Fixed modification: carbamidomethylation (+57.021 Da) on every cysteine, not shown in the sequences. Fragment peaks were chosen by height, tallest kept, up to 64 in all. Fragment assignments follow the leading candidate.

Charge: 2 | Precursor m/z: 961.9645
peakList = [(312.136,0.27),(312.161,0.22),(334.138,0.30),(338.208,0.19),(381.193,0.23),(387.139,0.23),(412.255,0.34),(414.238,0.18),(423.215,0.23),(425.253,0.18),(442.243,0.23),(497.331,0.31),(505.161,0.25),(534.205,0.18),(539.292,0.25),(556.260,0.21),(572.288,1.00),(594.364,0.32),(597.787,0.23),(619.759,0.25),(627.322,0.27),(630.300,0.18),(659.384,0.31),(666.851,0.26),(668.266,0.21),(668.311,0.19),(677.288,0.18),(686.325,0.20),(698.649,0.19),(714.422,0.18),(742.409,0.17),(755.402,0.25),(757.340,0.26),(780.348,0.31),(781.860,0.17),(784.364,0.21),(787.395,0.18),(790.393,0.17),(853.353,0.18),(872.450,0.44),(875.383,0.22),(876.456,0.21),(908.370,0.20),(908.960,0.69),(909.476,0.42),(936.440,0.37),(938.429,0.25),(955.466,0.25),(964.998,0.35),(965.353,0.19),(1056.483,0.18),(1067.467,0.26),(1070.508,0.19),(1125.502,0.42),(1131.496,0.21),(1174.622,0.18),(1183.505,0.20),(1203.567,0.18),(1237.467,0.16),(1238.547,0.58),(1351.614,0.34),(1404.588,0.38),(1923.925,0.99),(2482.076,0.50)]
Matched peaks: 780.35 y6, 936.44 y8 +GV, 1067.47 y9 +M, 1238.55 y12 +GGG, 1351.61 y13 +I, 412.26 b5, 572.29 b6 +C, 875.38 y17-NH3²⁺
Match: GVAALCIGGGMGVAM(ox)CVQR - probable, 90%
Calculated mass: 1921.8995 Da
Matched intensity: 19%
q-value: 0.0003
Order taken from the database: G1-L5, G12-V13, A14-R19

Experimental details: The sample was obtained from Mus musculus. The peptides come from proteins digested with trypsin. Which instrument? timsTOF Pro. The software merged each recognised isotope cluster into one peak at charge 1.